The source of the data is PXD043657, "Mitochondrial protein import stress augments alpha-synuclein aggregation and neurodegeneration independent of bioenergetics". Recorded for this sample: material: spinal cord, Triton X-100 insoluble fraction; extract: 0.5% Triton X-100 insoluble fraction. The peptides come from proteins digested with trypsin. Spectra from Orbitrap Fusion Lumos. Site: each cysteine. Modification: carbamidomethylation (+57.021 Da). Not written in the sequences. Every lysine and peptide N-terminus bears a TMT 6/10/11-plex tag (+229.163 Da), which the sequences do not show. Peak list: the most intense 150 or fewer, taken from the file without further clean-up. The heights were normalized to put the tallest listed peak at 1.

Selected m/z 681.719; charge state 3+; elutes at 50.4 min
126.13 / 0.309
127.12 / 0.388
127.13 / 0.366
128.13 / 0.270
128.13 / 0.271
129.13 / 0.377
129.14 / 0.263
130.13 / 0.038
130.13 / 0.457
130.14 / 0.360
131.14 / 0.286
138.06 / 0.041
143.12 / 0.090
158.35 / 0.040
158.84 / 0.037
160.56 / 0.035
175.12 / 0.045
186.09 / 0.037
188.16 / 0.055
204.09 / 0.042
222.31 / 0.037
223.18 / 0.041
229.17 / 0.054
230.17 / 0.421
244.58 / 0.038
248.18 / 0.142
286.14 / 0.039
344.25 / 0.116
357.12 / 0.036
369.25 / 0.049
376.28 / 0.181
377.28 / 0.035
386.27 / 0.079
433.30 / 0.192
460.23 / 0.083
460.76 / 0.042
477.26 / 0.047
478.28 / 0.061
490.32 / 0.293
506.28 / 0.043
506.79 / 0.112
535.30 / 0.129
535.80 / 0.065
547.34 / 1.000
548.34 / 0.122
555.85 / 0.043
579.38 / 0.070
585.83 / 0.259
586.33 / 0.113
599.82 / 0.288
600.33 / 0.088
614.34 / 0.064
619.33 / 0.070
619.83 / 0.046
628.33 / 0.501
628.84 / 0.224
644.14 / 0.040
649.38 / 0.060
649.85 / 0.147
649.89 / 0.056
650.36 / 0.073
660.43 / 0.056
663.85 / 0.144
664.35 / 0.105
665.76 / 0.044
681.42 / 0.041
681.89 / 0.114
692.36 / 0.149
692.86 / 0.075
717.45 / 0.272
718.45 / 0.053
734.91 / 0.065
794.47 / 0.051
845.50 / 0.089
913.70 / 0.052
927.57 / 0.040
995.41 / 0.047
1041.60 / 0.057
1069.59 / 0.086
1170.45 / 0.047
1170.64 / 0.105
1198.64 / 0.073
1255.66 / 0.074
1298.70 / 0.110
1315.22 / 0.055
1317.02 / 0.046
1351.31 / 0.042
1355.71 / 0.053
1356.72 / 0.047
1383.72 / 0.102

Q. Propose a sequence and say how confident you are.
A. RPITGGSGGGEGAGLGGGK (0.99)

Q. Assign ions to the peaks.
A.
547.34	y4
628.33	b12²⁺
130.13	reporter ion
230.17	tag ion
127.12	reporter ion
129.13	reporter ion
127.13	reporter ion
130.14	reporter ion
126.13	reporter ion
490.32	y3
599.82	b11²⁺
131.14	reporter ion
717.45	y6
128.13	reporter ion
128.13	reporter ion
129.14	reporter ion
628.84	b12²⁺ iso1
433.30	y2
376.28	y1
692.36	b14²⁺
663.85	b13²⁺
535.30	b10²⁺
548.34	y4 iso1
506.79	b9²⁺
1170.64	a11
664.35	b13²⁺ iso1
1383.72	b14
845.50	y8
600.33	b11²⁺ iso1
1069.59	b10
386.27	b1
692.86	b14²⁺ iso1
1255.66	b12
1198.64	b11
579.38	b3-NH3
619.33	b12-H2O²⁺
535.80	b10²⁺ iso1
478.28	b8²⁺
1041.60	a10
660.43	y5
718.45	y6 iso1
794.47	b6-NH3
619.83	b12-H2O²⁺ iso1
130.13	reporter ion
186.09	int. GAG
377.28	y1 iso1

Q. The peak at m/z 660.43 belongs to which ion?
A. At m/z 660.43: y5, corresponding to the last 5 residues (LGGGK), charge 1+.